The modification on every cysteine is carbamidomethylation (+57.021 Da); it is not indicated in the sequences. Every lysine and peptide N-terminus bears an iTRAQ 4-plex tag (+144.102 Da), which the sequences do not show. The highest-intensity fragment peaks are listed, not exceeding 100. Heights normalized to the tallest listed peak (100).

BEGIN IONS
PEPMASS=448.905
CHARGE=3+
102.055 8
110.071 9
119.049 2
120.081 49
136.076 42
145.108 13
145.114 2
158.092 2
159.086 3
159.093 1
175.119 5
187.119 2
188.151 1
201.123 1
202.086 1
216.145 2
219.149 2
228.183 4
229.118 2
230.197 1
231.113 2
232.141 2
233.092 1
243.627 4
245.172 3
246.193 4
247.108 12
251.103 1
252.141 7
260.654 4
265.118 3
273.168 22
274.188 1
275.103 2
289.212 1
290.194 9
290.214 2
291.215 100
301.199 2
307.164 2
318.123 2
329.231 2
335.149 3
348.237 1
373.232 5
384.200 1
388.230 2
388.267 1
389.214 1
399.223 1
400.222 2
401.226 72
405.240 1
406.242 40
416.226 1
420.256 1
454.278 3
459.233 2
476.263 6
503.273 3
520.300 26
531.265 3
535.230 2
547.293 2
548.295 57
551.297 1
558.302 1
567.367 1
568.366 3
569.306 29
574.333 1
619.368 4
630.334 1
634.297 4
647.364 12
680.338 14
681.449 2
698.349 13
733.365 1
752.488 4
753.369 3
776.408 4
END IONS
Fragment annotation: 291.22 y1, 406.24 y2, 569.31 y3, 698.35 y4, 273.17 b1, 401.23 b2, 548.30 b3, 647.36 b4, 776.41 b5, 274.19 y1-NH3, 388.23 y2-H2O, 389.21 y2-NH3, 551.30 y3-H2O, 680.34 y4-H2O, 384.20 b2-NH3, 531.27 b3-NH3, 630.33 b4-NH3, 245.17 a1, 373.23 a2, 520.30 a3, 619.37 a4, 201.12 int VE-CO, 229.12 int VE, 102.06 imm E, 120.08 imm F, 136.08 imm Y, 145.11 whole tag
Sequence: QQFVEYDK
P(correct): 99%
Modifications: only the fixed ones | Molecular formula: C56[13C]6H93N13[15N]2O18 | Monoisotopic mass: 1343.6965 Da | Explained intensity: 78% | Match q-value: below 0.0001 | Protein match: Reticulocalbin-2 (Rcn2, Q8BP92) | Measured neutral mass: 1343.693 Da | Order not fixed by the main ion series: none

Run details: The sample analysed here came from Mus musculus. Sample conditions: material: sperm; itraq mix: Cmtm4 knockout and wild type. Digest: trypsin. Instrument used: Q Exactive.